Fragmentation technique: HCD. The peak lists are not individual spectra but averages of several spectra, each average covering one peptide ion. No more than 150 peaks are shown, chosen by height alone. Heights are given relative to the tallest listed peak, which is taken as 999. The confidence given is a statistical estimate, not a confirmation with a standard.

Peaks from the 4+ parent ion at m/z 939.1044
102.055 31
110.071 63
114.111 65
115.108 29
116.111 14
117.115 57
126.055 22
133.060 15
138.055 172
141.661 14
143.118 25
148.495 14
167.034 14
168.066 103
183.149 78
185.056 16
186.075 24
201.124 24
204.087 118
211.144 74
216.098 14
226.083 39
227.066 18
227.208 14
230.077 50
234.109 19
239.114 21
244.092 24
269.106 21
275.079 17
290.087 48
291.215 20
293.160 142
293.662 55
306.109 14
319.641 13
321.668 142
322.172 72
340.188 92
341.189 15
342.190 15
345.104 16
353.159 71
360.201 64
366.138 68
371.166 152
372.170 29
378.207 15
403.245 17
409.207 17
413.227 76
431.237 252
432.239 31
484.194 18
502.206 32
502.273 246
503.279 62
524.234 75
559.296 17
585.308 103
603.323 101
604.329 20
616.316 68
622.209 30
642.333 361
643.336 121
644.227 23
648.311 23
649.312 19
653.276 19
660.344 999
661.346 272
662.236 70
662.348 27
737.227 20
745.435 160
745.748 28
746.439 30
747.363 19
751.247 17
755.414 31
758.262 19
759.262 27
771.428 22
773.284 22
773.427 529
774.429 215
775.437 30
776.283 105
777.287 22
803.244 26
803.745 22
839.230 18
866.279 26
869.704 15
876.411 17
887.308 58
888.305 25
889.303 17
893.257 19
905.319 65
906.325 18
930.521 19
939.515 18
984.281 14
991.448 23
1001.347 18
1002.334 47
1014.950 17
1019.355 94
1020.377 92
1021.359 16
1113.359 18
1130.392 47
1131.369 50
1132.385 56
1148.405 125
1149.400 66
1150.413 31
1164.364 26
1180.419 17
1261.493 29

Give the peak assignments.
102.055 = imm(E), 110.071 = imm(H), 114.111 = reporter, 115.108 = reporter, 116.111 = reporter, 117.115 = reporter, 133.060 = y1, 183.149 = IP-CO internal, 211.144 = IP internal, 216.098 = y2-H2O, 226.083 = EN-H2O internal, 230.077 = ND internal, 234.109 = y2, 239.114 = HT internal, 244.092 = EN internal, 269.106 = MH internal, 275.079 = NC[+57.0215] internal, 322.172 = PLE-H2O internal, 340.188 = PLE internal, 341.189 = PLE internal 13C, 342.190 = b3-H2O, 345.104 = DND internal, 353.159 = y3-H2O, 360.201 = b3, 371.166 = y3, 372.170 = y3 13C, 403.245 = a4, 413.227 = b4-H2O, 431.237 = b4, 432.239 = b4 13C, 484.194 = y4-H2O, 502.206 = y4, 502.273 = b5, 503.279 = b5 13C, 585.308 = b6-H2O, 603.323 = b6, 604.329 = b6 13C, 622.209 = PLES[+79.9663]D internal, 642.333 = b7-H2O, 643.336 = b7-H2O 13C, 644.227 = y5-H2O, 660.344 = b7, 661.346 = b7 13C, 662.236 = y5, 662.348 = b7 13C2, 745.435 = a8, 746.439 = a8 13C, 751.247 = PLES[+79.9663]DE internal, 755.414 = b8-H2O, 758.262 = y6-H2O, 759.262 = y6-NH3, 773.427 = b8, 774.429 = b8 13C, 775.437 = b8 13C2, 776.283 = y6, 777.287 = y6 13C, 887.308 = y7-H2O, 888.305 = y7-H2O 13C, 889.303 = y7-H2O 13C2, 905.319 = y7, 906.325 = y7 13C, 1001.347 = y8-H2O, 1002.334 = y8-NH3, 1019.355 = y8, 1130.392 = y9-H2O, 1131.369 = y9-NH3, 1132.385 = y9-NH3 13C, 1148.405 = y9, 1149.400 = y9 13C, 1150.413 = y9 13C2, 1261.493 = y10

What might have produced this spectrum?
[+144.1021]-GASAATGIPLES[+79.9663]DEDS[+79.9663]NDNDNDLENENC[+57.0215]MHTN - almost certain